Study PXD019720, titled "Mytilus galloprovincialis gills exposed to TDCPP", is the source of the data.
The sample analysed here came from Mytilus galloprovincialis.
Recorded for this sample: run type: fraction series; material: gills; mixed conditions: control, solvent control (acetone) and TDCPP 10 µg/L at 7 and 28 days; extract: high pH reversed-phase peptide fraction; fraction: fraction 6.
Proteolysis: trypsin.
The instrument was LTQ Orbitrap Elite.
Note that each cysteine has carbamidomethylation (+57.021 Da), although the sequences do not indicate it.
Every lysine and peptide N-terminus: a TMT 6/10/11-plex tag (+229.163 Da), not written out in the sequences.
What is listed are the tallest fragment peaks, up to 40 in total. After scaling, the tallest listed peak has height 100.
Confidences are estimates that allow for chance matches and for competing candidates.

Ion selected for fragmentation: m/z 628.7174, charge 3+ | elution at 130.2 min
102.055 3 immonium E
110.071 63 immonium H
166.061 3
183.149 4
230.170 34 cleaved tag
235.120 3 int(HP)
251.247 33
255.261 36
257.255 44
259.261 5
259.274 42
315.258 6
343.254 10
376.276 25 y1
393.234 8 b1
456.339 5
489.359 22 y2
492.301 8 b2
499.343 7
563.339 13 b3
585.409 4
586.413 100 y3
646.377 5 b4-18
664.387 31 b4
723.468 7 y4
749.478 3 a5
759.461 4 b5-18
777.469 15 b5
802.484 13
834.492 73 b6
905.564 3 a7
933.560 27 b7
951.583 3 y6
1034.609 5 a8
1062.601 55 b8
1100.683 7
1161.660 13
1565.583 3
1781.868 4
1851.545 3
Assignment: YVATLGVEVHPLK (prob. 99%)
Modifications: only the fixed ones; Formula: C83[13C]8H148N18[15N]2O22; Theoretical neutral mass: 1883.1286 Da; Intensity explained: 68%; Bonds covered: 12 of 12; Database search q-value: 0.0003; Order not shown by the fragments: none